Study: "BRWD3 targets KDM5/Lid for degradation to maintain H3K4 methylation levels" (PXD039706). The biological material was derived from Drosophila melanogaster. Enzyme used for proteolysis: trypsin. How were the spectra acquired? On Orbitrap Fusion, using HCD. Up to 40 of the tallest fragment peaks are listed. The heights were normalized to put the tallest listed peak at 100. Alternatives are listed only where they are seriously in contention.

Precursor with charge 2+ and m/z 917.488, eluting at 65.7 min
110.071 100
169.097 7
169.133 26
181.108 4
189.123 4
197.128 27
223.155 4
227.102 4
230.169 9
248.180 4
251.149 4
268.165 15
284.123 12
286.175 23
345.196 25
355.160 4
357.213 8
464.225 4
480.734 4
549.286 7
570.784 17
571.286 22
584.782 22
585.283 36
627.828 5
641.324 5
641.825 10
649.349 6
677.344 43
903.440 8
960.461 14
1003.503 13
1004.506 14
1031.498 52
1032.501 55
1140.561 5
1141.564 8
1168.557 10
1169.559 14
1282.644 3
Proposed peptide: [TMT6plex]-N[Deamidated]GFQPEGAHLPVAPVA
Probability: 99%
Modified residues: a TMT 6/10/11-plex tag on the N-terminus and deamidation on N1; Molecular formula: C81[13C]4H129N20[15N]O24; Calculated monoisotopic mass: 1832.9624 Da; Matched intensity: 82%; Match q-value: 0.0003; Protein match: FI01403p (Lcp65Ag3, Q9I7Q6); Residues: 90-105; Taxon: Drosophila melanogaster; Measured neutral mass: 1832.961 Da; Residues the ladder does not order: G2-F3, P5-E6, P11-V12, V15-A16
Fragment ions: 189.123 y2+; 286.175 y3+; 357.213 y4+; 345.196 b1+; 549.286 b3+; 677.344 b4+; 903.440 b6+; 960.461 b7+; 1031.498 b8+; 1168.557 b9+; 584.782 b9++; 641.324 b10++; 268.165 y3-H2O+; 649.349 a4+; 1003.503 a8+; 1140.561 a9+; 169.097 internal-AP; 169.133 internal-PV-CO; 197.128 internal-PV; 223.155 internal-HL-CO; 227.102 internal-PE; 251.149 internal-HL; 284.123 internal-PEG; 355.160 internal-QPE; 110.071 Imm-H; 230.169 tag ion; 1004.506 a8+ isotope; 1032.501 b8+ isotope; 1169.559 b9+ isotope